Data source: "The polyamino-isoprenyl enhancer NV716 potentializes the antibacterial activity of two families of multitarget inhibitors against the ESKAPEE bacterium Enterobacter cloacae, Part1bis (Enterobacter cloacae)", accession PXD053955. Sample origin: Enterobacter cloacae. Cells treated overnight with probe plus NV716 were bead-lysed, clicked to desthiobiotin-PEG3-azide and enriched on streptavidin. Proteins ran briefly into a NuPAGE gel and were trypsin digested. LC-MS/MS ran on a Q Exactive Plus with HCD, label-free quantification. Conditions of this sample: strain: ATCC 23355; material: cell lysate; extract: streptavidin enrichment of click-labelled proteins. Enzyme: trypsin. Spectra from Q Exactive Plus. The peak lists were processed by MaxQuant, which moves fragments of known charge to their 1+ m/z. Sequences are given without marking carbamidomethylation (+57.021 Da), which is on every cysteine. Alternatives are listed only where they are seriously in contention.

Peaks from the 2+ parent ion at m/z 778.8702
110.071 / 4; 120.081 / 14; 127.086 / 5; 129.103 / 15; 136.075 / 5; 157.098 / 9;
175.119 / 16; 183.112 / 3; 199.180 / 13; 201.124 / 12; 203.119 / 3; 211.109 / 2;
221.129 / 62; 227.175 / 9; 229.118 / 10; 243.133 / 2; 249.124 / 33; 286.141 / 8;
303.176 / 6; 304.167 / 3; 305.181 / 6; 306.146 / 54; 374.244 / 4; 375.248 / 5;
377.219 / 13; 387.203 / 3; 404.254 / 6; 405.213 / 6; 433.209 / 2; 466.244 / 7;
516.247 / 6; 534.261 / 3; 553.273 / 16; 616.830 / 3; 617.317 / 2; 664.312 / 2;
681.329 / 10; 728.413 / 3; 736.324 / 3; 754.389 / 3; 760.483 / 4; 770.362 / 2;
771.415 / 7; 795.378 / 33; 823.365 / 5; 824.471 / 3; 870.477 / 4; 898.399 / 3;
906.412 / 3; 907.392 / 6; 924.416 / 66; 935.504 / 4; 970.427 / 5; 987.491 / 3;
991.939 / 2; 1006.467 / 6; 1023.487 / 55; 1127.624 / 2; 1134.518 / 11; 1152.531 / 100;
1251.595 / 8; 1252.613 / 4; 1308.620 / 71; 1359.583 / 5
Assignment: TFGVEVENQSYQR
P(correct): 99%
Next best: -
Error: -0.5 ppm
Matched intensity: 84%
Bonds covered: 11 of 12
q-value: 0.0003
Protein match: 3-phosphoshikimate 1-carboxyvinyltransferase (aroA, A0A7H8UJN9)
Taxon: Enterobacter cloacae
Residues the ladder does not order: T1-F2
Peak annotations:
110.071 / 4 (?); 120.081 / 14 (immonium F); 127.086 / 5 (?); 129.103 / 15 (int(GV-CO)); 136.075 / 5 (immonium Y); 157.098 / 9 (int(GV));
175.119 / 16 (y1); 183.112 / 3 (?); 199.180 / 13 (?); 201.124 / 12 (int(VE-CO)); 203.119 / 3 (?); 211.109 / 2 (int(VE-H2O));
221.129 / 62 (a2); 227.175 / 9 (?); 229.118 / 10 (int(VE)); 243.133 / 2 (?); 249.124 / 33 (b2); 286.141 / 8 (int(GVE));
303.176 / 6 (y2); 304.167 / 3 (int(FGV)); 305.181 / 6 (?); 306.146 / 54 (b3); 374.244 / 4 (?); 375.248 / 5 (?);
377.219 / 13 (a4); 387.203 / 3 (b4-H2O); 404.254 / 6 (?); 405.213 / 6 (b4); 433.209 / 2 (int(FGVE)); 466.244 / 7 (y3);
516.247 / 6 (b5-H2O); 534.261 / 3 (b5); 553.273 / 16 (y4); 616.830 / 3 (?); 617.317 / 2 (?); 664.312 / 2 (y5-NH3);
681.329 / 10 (y5); 728.413 / 3 (?); 736.324 / 3 (?); 754.389 / 3 (?); 760.483 / 4 (?); 770.362 / 2 (precursor-NH3++);
771.415 / 7 (?); 795.378 / 33 (y6); 823.365 / 5 (?); 824.471 / 3 (?); 870.477 / 4 (?); 898.399 / 3 (?);
906.412 / 3 (y7-H2O); 907.392 / 6 (y7-NH3); 924.416 / 66 (y7); 935.504 / 4 (?); 970.427 / 5 (?); 987.491 / 3 (?);
991.939 / 2 (?); 1006.467 / 6 (y8-NH3); 1023.487 / 55 (y8); 1127.624 / 2 (?); 1134.518 / 11 (y9-H2O); 1152.531 / 100 (y9);
1251.595 / 8 (y10); 1252.613 / 4 (?); 1308.620 / 71 (y11); 1359.583 / 5 (?)